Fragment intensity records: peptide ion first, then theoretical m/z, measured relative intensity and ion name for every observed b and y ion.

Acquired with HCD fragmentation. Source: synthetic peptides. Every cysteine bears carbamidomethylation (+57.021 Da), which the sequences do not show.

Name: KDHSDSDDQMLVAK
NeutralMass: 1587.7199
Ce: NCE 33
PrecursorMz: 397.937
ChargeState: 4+
productMz: [147.113,159.113,215.655,218.150,244.129,292.127,317.218,335.643,381.188,393.157,430.302,450.670,468.220,514.699,561.343,580.220,583.247,670.279,785.306,900.333,1028.392]
h: [71,2,4,100,4,6,62,5,12,31,54,54,4,14,11,2,9,9,17,19,10]
label: ["y1+","y3++","y4++","y2+","b2+","b5++","y3+","b6++","b3+","b7++","y4+","b8++","b4+","b9++","y5+","b10++","b5+","b6+","b7+","b8+","b9+"]

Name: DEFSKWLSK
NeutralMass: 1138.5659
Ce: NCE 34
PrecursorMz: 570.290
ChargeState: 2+
productMz: [147.113,234.145,245.077,331.205,347.229,374.721,392.145,448.255,479.177,512.777,533.308,607.272,661.403,748.435,793.352,895.504,906.436,993.468]
h: [43,79,100,2,32,7,17,57,13,15,51,5,31,85,22,64,12,4]
label: ["y1+","y2+","b2+","y5++","y3+","y6++","b3+","y7++","b4+","y8++","y4+","b5+","y5+","y6+","b6+","y7+","b7+","b8+"]

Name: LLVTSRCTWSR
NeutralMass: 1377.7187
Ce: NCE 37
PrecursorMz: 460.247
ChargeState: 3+
productMz: [175.119,227.175,262.151,433.208,448.230,476.725,527.248,549.278,576.783,633.325,709.309]
h: [22,18,5,2,5,8,36,7,100,38,14]
label: ["y1+","b2+","y2+","y6++","y3+","y7++","y8++","y4+","y9++","y10++","y5+"]

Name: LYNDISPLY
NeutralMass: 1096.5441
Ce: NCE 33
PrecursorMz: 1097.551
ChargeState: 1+
productMz: [182.081,277.155,295.165,391.198,392.218,479.250,506.225,619.309,706.341,803.393,916.477]
h: [3,42,26,20,81,53,100,8,11,8,2]
label: ["y1+","b2+","y2+","b3+","y3+","y4+","b4+","b5+","b6+","b7+","b8+"]

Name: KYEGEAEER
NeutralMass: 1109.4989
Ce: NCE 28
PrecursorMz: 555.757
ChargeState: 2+
productMz: [175.119,292.166,304.162,404.180,421.208,504.241,690.305,807.352,819.348,936.395,982.411]
h: [11,15,26,3,11,11,39,14,77,3,100]
label: ["y1+","b2+","y2+","b7++","b3+","y4+","y6+","b7+","y7+","b8+","y8+"]

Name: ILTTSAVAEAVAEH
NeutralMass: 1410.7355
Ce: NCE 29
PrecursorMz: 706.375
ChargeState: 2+
productMz: [156.077,227.175,285.119,328.223,356.156,413.209,429.271,455.225,516.303,526.262,542.767,587.340,593.291,649.833,655.305,686.408,726.342,825.410,896.447,983.479,1084.527,1185.575,1298.659]
h: [42,100,18,28,51,2,3,26,3,31,1,6,3,1,30,3,81,50,36,44,32,62,5]
label: ["y1+","b2+","y2+","b3+","y3+","y8++","b4+","y4+","b5+","y5+","y11++","b6+","y12++","y13++","y6+","b7+","y7+","y8+","y9+","y10+","y11+","y12+","y13+"]

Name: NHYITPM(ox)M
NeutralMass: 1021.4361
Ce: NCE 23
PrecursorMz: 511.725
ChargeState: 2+
productMz: [150.058,252.109,297.094,315.156,363.682,394.146,415.172,437.200,495.194,528.257,629.304,726.357,873.392]
h: [27,13,13,1,22,100,16,39,22,34,96,4,42]
label: ["y1+","b2+","y2+","b5++","b6++","y3+","b3+","b7++","y4+","b4+","b5+","b6+","b7+"]

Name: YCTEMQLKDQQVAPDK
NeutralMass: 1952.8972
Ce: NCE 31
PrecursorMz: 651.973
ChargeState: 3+
productMz: [147.113,262.140,324.101,359.193,425.149,430.230,514.772,529.298,571.314,635.344,657.357,700.864,765.385,785.415,815.909,895.924,900.442,1028.537,1141.621,1269.680]
h: [22,10,36,100,3,43,7,9,11,7,5,34,24,11,97,45,27,20,14,4]
label: ["y1+","y2+","b2+","y3+","b3+","y4+","y9++","y5+","y10++","y11++","y6+","y12++","y13++","y7+","y14++","y15++","y8+","y9+","y10+","y11+"]

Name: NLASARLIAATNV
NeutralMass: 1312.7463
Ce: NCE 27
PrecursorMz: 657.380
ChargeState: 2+
productMz: [118.086,228.134,232.129,299.171,333.177,363.716,386.203,404.214,420.259,455.777,457.241,475.251,491.296,541.819,588.335,598.841,613.342,726.426,839.510,857.520,910.547,928.557,981.584,1015.589,1082.632,1086.627,1196.675]
h: [4,81,73,31,38,2,14,14,5,22,11,18,25,12,4,4,9,16,100,6,74,9,92,37,67,60,10]
label: ["y1+","b2+","y2+","b3+","y3+","b7++","b4+","y4+","b8++","b9++","b5+","y5+","b10++","b11++","y6+","b12++","b6+","b7+","b8+","y8+","b9+","y9+","b10+","y10+","b11+","y11+","b12+"]